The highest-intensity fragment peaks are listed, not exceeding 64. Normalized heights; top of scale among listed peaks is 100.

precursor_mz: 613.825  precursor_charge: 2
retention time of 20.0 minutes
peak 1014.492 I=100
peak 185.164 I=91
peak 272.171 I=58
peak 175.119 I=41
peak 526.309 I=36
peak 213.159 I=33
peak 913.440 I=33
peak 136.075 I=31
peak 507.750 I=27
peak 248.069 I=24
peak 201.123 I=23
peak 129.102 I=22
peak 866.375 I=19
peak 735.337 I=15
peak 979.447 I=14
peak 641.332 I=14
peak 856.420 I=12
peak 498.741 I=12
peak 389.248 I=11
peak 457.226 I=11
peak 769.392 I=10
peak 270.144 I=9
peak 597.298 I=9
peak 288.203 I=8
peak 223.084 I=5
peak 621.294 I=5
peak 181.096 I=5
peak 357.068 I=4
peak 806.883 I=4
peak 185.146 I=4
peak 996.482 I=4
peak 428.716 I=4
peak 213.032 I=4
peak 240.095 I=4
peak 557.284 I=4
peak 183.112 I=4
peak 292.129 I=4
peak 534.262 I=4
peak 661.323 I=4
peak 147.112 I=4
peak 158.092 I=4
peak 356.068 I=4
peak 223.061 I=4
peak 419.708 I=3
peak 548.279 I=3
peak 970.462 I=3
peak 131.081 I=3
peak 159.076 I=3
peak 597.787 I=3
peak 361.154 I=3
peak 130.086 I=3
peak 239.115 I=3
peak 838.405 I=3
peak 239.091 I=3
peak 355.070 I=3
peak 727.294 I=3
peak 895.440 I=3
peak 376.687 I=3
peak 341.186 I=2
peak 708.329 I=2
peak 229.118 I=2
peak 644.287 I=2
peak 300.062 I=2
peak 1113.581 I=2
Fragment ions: 175.12 [y1], 288.20 [y2], 389.25 [y3], 526.31 [y4], 641.33 [y5], 769.39 [y6], 856.42 [y7], 428.72 [y7++], 913.44 [y8], 457.23 [y8++], 1014.49 [y9], 507.75 [y9++], 557.28 [y10++], 213.16 [b2], 838.41 [b8], 419.71 [b8++], 158.09 [y1-NH3], 376.69 [y6-NH3++], 895.44 [y8-H2O], 996.48 [y9-H2O], 498.74 [y9-H2O++], 548.28 [y10-H2O++], 185.16 [a2], 131.08 [int. TG-CO], 159.08 [int. TG], 183.11 [int. VT-H2O], 201.12 [int. VT], 239.12 [int. HT]
Hits:
  LVTGSQDHTLR	high, 99%
Modified residues: none | Monoisotopic mass: 1225.6415 Da | Intensity explained: 63% | Backbone bonds with an ion: 10 of 10 | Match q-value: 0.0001 | Measured neutral mass: 1225.635 Da

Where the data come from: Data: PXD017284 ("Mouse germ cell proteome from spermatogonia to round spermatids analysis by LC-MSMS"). Sample species: Mus musculus. The sample: material: male germ cells; fraction: fraction 2. The enzyme used for digestion was trypsin. Mass spectrometer Q Exactive HF, fragmentation HCD.